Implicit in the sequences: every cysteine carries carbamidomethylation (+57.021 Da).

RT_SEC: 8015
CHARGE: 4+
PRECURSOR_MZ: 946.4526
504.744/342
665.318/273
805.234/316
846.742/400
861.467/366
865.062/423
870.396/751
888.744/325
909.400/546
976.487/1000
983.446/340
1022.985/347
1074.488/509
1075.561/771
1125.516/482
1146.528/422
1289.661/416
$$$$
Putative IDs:
#1 SYEFHEPLRTQNAEDMKAFQADVVDAASTALAEK: 60%
Observed mass: 3781.781 Da
Fragment matches: {"861.467": "y9", "976.487": "y10", "1075.561": "y11", "1289.661": "y13", "909.400": "b15^2+", "1074.488": "b18^2+", "870.396": "b22^3+"}

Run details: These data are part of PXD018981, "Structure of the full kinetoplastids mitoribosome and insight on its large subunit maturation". The study's record names Leishmania tarentolae and Trypanosoma cruzi cruzi. The proteins had been digested by trypsin. Measurements were performed with Q Exactive as the instrument.